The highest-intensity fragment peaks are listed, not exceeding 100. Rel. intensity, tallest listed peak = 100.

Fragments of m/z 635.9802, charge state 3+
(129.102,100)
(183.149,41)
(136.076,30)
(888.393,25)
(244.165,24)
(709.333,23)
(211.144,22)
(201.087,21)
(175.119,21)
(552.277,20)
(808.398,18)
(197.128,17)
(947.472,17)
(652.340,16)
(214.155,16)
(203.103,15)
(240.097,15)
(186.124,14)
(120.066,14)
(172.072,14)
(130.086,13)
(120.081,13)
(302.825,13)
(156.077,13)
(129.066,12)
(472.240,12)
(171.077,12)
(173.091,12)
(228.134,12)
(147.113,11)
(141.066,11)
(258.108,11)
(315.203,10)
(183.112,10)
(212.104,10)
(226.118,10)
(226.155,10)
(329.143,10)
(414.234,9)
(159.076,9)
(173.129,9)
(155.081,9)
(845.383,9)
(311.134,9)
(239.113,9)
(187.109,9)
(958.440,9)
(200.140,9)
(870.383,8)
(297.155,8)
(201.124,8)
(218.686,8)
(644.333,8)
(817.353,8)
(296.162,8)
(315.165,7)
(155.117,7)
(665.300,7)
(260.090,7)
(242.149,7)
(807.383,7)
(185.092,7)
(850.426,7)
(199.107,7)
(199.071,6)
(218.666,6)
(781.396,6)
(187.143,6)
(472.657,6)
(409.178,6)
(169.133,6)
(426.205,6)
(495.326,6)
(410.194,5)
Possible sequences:
1. KVEDEESAPLVGKETSST (0.90)
Elemental formula: C79H132N20O34
Bond coverage: 7 of 17
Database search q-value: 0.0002
Order taken from the database: K1-D4, E5-S7, P9-L10, G12-S16
Peak annotations: 120.066: y1; 211.144: b2-NH3; 409.178: b7++; 472.240: b4; 644.333: y13-H2O++; 709.333: y7; 808.398: y8; 817.353: b7; 850.426: b16++; 870.383: b8-H2O; 888.393: b8

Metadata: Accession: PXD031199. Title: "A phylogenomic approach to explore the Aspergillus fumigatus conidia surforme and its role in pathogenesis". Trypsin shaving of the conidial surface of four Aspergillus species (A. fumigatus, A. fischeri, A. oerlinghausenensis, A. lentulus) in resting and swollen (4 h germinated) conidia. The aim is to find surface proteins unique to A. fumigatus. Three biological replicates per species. Experimental condition: material: conidial surface peptides (trypsin shaving); medium: potato dextrose agar. Proteins were proteolysed with trypsin. Analysis was carried out on Q Exactive HF.